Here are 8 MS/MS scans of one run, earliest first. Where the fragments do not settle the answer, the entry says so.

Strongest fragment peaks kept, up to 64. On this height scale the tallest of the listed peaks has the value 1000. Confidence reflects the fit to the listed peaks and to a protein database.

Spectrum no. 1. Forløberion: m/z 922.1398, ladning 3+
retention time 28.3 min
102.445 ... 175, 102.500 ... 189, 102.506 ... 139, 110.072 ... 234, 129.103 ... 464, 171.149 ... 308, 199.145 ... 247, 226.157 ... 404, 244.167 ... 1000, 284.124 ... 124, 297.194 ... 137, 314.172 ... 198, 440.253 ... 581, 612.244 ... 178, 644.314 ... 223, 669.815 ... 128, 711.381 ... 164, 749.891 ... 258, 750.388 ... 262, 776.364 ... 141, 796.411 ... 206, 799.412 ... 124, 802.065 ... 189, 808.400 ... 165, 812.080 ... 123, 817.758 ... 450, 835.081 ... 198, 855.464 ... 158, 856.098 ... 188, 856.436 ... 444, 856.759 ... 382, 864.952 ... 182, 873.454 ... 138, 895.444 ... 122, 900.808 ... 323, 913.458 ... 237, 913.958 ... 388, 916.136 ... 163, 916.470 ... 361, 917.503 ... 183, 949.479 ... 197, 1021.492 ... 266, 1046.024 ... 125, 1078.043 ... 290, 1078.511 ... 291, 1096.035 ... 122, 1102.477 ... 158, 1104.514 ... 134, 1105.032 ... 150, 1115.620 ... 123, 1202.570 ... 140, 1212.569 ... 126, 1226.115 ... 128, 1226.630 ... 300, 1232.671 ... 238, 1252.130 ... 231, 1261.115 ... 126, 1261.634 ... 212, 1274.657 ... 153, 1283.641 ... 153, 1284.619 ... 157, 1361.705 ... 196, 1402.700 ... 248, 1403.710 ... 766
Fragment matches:
y2 +PK 244.167
y7 711.381
y10 +EM[+15.9949]D 1102.477
y12 2+ +HV 669.815
y14 2+ +VN 776.364
y18 2+ 1021.492
y19 2+ +I 1078.043
y22 2+ +PAK 1226.115
y22 3+ 817.758
y23 2+ +D 1283.641
y23 3+ 856.098
b2 +VV 199.145
b3 +D 314.172
b19 2+ 1096.035
b23 2+ 1261.115
y1-H2O 129.103
y2-H2O 226.157
y8-H2O 808.400
b22-H2O 2+ 1202.570
b23-H2O 2+ 1252.130
a2 171.149
parent-CH4SO 3+ 900.808
parent-H2O 3+ 916.136
parent-NH3 3+ 916.470
int(DPA) 284.124
int(PAK) 297.194
immonium H 110.072
y23 3+ isotope 856.436
Leading candidate: VVDPAKIDYLVVNHVEM[+15.9949]DHSGSVPK, probable

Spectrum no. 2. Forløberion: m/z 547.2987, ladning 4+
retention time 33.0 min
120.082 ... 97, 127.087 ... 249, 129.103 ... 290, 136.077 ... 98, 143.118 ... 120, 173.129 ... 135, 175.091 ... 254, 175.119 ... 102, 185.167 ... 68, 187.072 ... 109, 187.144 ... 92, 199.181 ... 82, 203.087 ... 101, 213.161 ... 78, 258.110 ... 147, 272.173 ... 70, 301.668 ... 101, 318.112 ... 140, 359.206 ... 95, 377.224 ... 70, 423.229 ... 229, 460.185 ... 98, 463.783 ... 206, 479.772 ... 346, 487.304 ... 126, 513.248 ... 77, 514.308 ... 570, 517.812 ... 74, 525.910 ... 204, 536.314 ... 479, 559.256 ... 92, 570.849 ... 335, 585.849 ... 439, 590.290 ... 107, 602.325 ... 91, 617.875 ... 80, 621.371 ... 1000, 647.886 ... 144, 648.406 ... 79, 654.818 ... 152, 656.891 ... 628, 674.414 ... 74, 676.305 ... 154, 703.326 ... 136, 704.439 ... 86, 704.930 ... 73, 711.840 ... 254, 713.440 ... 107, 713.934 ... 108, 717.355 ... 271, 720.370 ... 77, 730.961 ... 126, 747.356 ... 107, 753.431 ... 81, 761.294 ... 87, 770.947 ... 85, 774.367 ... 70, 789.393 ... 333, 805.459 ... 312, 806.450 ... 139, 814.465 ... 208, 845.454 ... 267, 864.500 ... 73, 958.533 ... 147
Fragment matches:
y1 +R 175.119
y8 2+ 463.783
y9 2+ +T 514.308
y10 2+ +I 570.849
y11 2+ +T 621.371
y12 2+ +A 656.891
y13 2+ +L 713.440
y14 2+ +D 770.947
y15 2+ +S 814.465
b2 +AM 203.087
b3 +D 318.112
b5 +AA 460.185
b6 +V 559.256
y12-H2O 2+ 647.886
y13-H2O 2+ 704.439
y13-NH3 2+ 704.930
y15-H2O 2+ 805.459
a2 175.091
int(DAA) 258.110
Leading candidate: AMDAAVSDLATITGQRPVITR, confident
Apparently also in the isolation window: RPDGSYIKFDENAAVIIKDDKSPR [z=5] - y2 272.173, y3 359.206, y4 487.304, y5 602.325, b6 676.305, y6 717.355, b7 789.393, y7 845.454, y8 958.533

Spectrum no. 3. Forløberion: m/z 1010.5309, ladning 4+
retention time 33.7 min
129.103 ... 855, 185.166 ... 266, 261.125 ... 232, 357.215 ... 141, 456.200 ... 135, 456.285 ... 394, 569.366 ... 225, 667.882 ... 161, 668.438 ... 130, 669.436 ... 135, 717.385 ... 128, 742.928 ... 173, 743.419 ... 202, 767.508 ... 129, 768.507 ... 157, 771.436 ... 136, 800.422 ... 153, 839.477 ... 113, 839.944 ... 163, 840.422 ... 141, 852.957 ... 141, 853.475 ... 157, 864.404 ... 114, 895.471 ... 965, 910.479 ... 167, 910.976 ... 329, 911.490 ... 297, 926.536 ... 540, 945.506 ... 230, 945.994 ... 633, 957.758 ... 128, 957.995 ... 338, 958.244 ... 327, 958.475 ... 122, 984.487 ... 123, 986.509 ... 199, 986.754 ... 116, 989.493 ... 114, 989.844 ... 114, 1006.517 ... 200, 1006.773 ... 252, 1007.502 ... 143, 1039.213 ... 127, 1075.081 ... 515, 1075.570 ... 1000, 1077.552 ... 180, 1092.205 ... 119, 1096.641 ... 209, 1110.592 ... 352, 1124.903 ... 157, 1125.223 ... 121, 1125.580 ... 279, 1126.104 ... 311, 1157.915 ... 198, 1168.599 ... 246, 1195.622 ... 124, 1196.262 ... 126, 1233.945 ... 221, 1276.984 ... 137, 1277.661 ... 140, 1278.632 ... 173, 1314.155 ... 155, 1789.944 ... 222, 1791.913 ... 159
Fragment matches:
y8 926.536
y10 +GL 1096.641
y12 2+ +TH 667.882
y16 1789.944
y16 2+ 895.471
y19 2+ +PYV 1075.081
y20 2+ +A 1110.592
b4 456.285
b5 +I 569.366
b6 +V 668.438
b7 +V 767.508
b13 2+ 742.928
b14 2+ +G 771.436
b15 2+ +Y 852.957
b16 2+ +D 910.479
b17 2+ +A 945.994
b20 2+ +PYV 1125.580
y1-H2O 129.103
a2 185.166
int(LKD) 357.215
b16 2+ isotope 910.976
Leading candidate: VLKDIVVKYHSMAGYDAPYVPGWDTHGLPIEQQAIK, probable

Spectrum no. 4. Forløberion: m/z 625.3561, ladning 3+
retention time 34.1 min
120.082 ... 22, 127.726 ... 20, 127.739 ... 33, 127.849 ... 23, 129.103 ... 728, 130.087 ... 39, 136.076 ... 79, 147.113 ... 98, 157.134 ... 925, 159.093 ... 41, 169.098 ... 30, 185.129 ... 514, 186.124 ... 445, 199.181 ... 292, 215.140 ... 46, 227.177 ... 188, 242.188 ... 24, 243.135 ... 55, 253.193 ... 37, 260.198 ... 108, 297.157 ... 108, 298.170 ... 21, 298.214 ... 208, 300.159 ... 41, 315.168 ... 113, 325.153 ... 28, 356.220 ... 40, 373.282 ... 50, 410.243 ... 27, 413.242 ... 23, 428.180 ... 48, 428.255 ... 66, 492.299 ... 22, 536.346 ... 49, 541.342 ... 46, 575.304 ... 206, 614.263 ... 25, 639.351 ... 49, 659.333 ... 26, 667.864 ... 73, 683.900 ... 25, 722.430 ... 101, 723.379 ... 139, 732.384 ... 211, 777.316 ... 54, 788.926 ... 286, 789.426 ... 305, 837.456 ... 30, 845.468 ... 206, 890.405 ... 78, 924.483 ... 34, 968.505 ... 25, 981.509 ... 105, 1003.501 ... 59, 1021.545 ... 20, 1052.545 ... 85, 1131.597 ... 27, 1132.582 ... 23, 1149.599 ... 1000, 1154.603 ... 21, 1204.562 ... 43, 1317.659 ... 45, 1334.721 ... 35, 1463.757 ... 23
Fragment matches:
y1 +K 147.113
y2 +L 260.198
y3 +L 373.282
y4 +Y 536.346
y5 +W 722.430
y6 +D 837.456
y7 +S 924.483
y8 +G 981.509
y9 +A 1052.545
y10 +P 1149.599
y10 2+ 575.304
y11 2+ +K 639.351
y12 +G 1334.721
y12 2+ 667.864
y13 +E 1463.757
y13 2+ 732.384
y14 2+ +L 788.926
y15 2+ +I 845.468
b2 +AI 185.129
b3 +I 298.214
y1-H2O 129.103
y1-NH3 130.087
y2-H2O 242.188
y10-H2O 1131.597
y10-NH3 1132.582
y13-H2O 2+ 723.379
a2 157.134
int(PA) 169.098
int(GK) 186.124
int(II-CO) 199.181
int(LE-CO) 215.140
int(II) 227.177
int(LE) 243.135
int(EGK-H2O) 297.157
int(LEG) 300.159
int(EGK) 315.168
int(ILE) 356.220
int(ILEG) 413.242
int(PAGSD) 428.180
int(LEGK) 428.255
int(PAGSDW) 614.263
immonium Y 136.076
immonium W 159.093
y14 2+ isotope 789.426
Leading candidate: AIILEGKPAGSDWYLLK, confident

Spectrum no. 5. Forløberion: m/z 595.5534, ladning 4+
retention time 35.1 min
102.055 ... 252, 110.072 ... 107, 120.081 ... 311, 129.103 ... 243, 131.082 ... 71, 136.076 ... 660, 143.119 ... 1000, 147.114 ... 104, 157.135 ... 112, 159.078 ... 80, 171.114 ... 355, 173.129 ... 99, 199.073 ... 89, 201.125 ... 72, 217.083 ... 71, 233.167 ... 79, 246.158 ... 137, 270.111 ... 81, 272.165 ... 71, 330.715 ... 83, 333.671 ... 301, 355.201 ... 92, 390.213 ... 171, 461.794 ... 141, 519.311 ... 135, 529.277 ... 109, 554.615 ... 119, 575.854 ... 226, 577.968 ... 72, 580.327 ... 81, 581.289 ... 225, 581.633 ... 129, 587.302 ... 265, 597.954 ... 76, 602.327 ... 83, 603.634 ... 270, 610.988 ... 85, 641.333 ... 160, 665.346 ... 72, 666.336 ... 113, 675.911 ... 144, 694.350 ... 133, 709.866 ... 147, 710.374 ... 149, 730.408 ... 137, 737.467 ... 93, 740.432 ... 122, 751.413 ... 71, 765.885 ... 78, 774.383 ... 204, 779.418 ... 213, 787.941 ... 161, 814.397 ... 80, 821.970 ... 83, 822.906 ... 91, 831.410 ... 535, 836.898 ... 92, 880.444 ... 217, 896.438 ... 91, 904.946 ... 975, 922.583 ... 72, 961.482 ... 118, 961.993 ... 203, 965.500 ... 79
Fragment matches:
y2 +AR 246.158
y5 +QVE 602.327
y11 2+ 709.866
y12 2+ +E 774.383
y13 2+ +N 831.410
y13 3+ 554.615
y14 2+ +F 904.946
y14 3+ 603.634
y15 2+ +I 961.482
y15 3+ 641.333
b2 +GL 171.114
y12-NH3 2+ 765.885
y13-NH3 2+ 822.906
y14-NH3 2+ 896.438
a2 143.119
a3 272.165
int(SA-CO) 131.082
int(SA) 159.078
int(ES-H2O) 199.073
int(ES) 217.083
immonium E 102.055
immonium H 110.072
immonium F 120.081
immonium Y 136.076
y11 2+ isotope 710.374
Leading candidate: GLESAIFNEMEHYKKQVEAR, probable

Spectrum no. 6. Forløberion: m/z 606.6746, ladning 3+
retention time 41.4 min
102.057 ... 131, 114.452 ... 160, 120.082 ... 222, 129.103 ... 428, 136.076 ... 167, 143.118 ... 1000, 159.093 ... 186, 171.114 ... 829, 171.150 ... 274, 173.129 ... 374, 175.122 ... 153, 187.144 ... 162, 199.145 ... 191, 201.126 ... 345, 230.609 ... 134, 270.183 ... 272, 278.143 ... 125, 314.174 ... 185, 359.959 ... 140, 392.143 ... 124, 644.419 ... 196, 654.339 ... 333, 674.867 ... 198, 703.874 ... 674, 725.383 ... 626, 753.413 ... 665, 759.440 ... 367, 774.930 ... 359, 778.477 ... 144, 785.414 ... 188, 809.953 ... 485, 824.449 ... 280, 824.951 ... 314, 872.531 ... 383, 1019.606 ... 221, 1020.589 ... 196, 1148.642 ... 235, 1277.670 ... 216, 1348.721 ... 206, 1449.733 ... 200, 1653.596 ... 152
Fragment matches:
y5 644.419
y6 +D 759.440
y7 +I 872.531
y8 +F 1019.606
y9 +E 1148.642
y10 +E 1277.670
y11 +A 1348.721
y11 2+ 674.867
y12 +T 1449.733
y12 2+ 725.383
y13 2+ +V 774.930
y14 2+ +V 824.449
b2 +AV 171.114
b3 +V 270.183
y1-H2O 129.103
a2 143.118
int(VV-CO) 171.150
int(VT-CO) 173.129
int(VV) 199.145
int(VT) 201.126
immonium E 102.057
immonium F 120.082
y14 2+ isotope 824.951
Leading candidate: AVVVTAEEFIDIVREK, confident

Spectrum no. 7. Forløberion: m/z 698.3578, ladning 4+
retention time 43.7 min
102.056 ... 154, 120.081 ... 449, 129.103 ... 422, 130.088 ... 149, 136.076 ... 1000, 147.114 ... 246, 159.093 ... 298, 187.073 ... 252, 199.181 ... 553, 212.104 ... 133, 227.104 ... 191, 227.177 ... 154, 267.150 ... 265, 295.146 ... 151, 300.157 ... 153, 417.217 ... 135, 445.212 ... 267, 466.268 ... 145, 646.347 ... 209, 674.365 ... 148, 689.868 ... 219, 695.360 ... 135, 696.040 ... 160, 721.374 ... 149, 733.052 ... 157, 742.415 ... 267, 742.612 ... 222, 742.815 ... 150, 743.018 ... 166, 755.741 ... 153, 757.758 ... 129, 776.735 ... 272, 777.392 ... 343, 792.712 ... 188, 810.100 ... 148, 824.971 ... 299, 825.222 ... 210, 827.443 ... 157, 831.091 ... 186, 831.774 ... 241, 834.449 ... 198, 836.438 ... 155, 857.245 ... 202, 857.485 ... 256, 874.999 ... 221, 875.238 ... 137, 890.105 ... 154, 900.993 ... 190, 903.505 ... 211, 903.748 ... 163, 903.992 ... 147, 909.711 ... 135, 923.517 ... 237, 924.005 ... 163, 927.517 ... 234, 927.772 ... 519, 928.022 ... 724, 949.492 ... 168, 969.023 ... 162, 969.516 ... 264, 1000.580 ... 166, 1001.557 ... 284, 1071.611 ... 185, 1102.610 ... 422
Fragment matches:
y1 +K 147.114
y8 1000.580
y9 +A 1071.611
y12 3+ +PEV 466.268
y17 2+ 969.023
y17 3+ 646.347
y18 3+ +M[+15.9949] 695.360
y19 3+ +I 733.052
y20 3+ +M 776.735
y21 3+ +Y 831.091
b2 +EG 187.073
b3 +L 300.157
y1-H2O 129.103
y1-NH3 130.088
b4-H2O 445.212
a1 102.056
immonium F 120.081
immonium Y 136.076
y17 2+ isotope 969.516
Leading candidate: EGLYMIM[+15.9949]HFNAAPEVAQELDRVLK, possible / EGLYM[+15.9949]IMHFNAAPEVAQELDRVLK, unlikely

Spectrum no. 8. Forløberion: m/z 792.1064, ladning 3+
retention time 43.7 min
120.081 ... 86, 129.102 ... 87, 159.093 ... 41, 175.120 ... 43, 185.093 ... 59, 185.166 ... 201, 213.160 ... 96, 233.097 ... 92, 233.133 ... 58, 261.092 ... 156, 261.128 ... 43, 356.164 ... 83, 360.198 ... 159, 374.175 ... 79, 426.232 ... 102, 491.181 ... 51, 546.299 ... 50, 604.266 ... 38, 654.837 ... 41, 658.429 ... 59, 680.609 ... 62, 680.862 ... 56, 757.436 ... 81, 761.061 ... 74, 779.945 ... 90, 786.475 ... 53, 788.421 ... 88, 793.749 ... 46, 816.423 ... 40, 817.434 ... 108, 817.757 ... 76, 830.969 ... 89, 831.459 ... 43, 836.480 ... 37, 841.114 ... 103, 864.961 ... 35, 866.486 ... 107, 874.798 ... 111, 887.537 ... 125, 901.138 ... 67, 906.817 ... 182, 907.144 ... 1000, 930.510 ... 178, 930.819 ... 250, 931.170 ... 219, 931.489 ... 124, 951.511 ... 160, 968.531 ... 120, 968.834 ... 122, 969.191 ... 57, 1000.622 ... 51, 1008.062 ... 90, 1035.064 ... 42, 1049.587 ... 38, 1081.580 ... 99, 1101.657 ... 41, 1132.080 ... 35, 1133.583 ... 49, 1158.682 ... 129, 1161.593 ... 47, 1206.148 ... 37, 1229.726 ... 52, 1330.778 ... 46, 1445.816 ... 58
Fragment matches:
y7 658.429
y9 +TQ 887.537
y10 +I 1000.622
y11 +T 1101.657
y12 +G 1158.682
y13 +A 1229.726
y14 +T 1330.778
y15 +D 1445.816
y16 2+ +I 779.945
y17 2+ +I 836.480
y19 2+ +DD 951.511
y20 2+ +I 1008.062
y21 2+ +M[+15.9949] 1081.580
b2 +VI 213.160
b3 +M[+15.9949] 360.198
b7 816.423
y1-H2O 129.102
y21-CH4SO 2+ 1049.587
a2 185.166
int(M[+15.9949]IDD) 491.181
Leading candidate: VIM[+15.9949]IDDIIDTAGTITQGAAALKK, confident

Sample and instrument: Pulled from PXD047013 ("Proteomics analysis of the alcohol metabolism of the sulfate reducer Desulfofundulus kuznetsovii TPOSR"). Taxonomy: Desulfofundulus sp. TPOSR. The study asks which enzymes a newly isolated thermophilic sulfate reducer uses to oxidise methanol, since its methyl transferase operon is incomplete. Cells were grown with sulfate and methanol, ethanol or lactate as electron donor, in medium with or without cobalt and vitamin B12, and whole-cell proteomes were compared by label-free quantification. Conditions of this sample: strain: TPOSR (DSM 110707); genome: GCF_011393055.1; material: cells; treatment: lactate (20 mM) as electron donor; time: mid-exponential phase. Enzymatic digestion was performed using trypsin. Data were collected with HCD fragmentation on Orbitrap Exploris 480.